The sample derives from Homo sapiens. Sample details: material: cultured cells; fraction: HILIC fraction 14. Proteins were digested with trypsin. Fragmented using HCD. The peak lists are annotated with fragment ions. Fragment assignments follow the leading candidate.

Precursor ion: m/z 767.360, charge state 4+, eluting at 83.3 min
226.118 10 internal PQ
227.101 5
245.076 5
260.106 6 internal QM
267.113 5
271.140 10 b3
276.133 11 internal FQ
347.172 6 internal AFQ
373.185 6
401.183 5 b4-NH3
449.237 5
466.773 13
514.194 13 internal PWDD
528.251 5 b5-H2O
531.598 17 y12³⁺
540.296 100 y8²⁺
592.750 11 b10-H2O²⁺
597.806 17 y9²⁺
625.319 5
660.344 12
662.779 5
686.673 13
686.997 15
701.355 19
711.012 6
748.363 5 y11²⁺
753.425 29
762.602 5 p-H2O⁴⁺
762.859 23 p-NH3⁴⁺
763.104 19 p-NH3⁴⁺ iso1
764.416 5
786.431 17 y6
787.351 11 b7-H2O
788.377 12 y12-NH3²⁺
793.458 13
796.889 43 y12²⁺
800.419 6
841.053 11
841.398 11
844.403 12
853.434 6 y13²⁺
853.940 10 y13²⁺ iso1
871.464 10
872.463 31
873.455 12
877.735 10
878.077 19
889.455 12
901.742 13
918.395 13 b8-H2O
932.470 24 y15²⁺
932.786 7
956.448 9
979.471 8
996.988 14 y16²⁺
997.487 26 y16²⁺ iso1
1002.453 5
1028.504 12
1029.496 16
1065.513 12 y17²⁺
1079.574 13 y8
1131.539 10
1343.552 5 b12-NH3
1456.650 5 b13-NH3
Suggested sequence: QAAFQMQMHESALPWDDHRPQVTWR with an M+1 precursor (probable, 85%)
Modifications: none | Formula: C135H197N41O38S2 | Monoisotopic mass: 3064.4185 Da | Bonds covered: 10 of 24 | Protein: Elongator complex protein 1 (ELP1, O95163) | Organism: Homo sapiens